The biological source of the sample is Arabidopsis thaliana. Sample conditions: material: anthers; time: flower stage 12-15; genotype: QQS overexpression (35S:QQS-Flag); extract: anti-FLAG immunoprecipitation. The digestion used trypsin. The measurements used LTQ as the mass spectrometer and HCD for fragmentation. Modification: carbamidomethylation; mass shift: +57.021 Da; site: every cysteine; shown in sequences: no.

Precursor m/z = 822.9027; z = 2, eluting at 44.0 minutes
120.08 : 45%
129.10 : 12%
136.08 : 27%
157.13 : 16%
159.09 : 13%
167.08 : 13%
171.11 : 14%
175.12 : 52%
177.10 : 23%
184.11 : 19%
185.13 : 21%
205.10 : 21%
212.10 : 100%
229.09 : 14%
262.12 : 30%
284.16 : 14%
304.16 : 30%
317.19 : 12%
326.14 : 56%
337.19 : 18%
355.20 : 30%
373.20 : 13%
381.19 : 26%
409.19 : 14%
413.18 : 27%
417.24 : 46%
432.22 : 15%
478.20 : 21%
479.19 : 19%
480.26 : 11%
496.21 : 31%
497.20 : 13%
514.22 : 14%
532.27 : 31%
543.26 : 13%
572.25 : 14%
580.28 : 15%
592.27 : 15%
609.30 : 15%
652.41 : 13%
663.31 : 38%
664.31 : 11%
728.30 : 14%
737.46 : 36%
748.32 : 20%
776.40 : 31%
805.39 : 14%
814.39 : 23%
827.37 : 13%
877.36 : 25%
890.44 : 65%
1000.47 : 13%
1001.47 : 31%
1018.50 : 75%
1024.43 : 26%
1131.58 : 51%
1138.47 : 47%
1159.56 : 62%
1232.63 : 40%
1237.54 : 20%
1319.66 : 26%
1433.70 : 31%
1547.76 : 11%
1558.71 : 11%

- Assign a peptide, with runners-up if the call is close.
  PNNSTIQNLMDIER
Chance of being right: 99%

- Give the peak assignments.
  212.10 = b2 | 1018.50 = y8 | 890.44 = y7 | 326.14 = b3 | 175.12 = y1 | 1131.58 = y9 | 417.24 = y3 | 1232.63 = y10 | 663.31 = y5 | 1433.70 = y12 | 532.27 = y4 | 776.40 = y6 | 1001.47 = y8-NH3 | 496.21 = b5-H2O | 304.16 = y2 | 413.18 = b4 | 1319.66 = y11 | 814.39 = precursor-NH3++ | 184.11 = a2 | 609.30 = b6-H2O | 514.22 = b5 | 229.09 = int. NN

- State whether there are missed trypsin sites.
  Missed cleavages: none.

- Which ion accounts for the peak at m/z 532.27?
  The ion y4 gives the peak at m/z 532.27; it corresponds to the last 4 residues (DIER), charge 1+.